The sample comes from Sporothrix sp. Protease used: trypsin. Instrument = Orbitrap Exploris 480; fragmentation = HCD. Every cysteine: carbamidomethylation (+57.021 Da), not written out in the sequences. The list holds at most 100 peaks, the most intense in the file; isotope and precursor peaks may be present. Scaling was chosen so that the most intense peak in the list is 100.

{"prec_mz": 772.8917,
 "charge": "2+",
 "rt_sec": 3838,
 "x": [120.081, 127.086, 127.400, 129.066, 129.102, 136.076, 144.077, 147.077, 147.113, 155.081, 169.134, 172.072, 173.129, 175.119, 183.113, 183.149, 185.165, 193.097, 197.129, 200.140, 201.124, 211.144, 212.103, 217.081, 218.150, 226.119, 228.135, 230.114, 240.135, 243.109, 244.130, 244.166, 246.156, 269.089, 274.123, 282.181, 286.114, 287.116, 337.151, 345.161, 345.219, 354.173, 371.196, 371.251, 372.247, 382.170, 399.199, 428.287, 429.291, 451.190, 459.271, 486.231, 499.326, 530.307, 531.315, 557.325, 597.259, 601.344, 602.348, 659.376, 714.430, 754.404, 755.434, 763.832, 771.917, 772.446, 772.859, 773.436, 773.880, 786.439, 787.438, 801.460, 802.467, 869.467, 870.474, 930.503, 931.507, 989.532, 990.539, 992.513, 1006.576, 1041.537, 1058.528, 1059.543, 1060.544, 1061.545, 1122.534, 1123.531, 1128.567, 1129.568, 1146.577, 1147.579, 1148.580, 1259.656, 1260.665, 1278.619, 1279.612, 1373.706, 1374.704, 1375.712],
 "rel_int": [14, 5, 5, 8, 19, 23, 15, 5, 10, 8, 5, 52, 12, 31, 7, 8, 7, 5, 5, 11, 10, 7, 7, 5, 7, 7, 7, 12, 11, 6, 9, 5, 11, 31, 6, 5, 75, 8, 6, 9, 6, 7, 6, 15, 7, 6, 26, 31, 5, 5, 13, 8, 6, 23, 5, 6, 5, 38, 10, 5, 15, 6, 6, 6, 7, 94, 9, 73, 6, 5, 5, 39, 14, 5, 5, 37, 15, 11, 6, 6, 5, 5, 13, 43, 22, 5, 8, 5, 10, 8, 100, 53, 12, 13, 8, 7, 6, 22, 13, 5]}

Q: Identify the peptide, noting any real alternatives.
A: [Carbamyl]-QNLSEESLAANVAR, high, 90%

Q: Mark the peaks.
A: y1+ at 175.119, y2+ at 246.156, y3+ at 345.219, y4+ at 459.271, y5+ at 530.307, y6+ at 601.344, y7+ at 714.430, y8+ at 801.460, y9+ at 930.503, y10+ at 1059.543, y11+ at 1146.577, y12+ at 1259.656, y13+ at 1373.706, b1+ at 172.072, b2+ at 286.114, b3+ at 399.199, b4+ at 486.231, y10-H2O+ at 1041.537, y11-H2O+ at 1128.567, b2-NH3+ at 269.089, b3-NH3+ at 382.170, b5-H2O+ at 597.259, a1+ at 144.077, internal-LS-CO at 173.129, internal-LS-H2O at 183.113, internal-NL-CO at 200.140, internal-LS at 201.124, internal-SE at 217.081, internal-NL at 228.135, b2+ M+1 at 287.116, y5+ M+1 at 531.315, y6+ M+1 at 602.348, y8+ M+1 at 802.467, y9+ M+1 at 931.507, y10+ M+1 at 1060.544, y10+ M+2 at 1061.545, y11-H2O+ M+1 at 1129.568, y11+ M+1 at 1147.579, y11+ M+2 at 1148.580, y12+ M+1 at 1260.665, y13+ M+1 at 1374.704, y13+ M+2 at 1375.712

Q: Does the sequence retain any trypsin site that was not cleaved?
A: Count: 0.

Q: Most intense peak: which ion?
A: Identity of m/z 1146.577: y11+ - the last 11 residues (SEESLAANVAR), charge 1+.

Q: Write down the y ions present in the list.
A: y1, y2, y3, y4, y5, y6, y7, y8, y9, y10, y11, y12 and y13.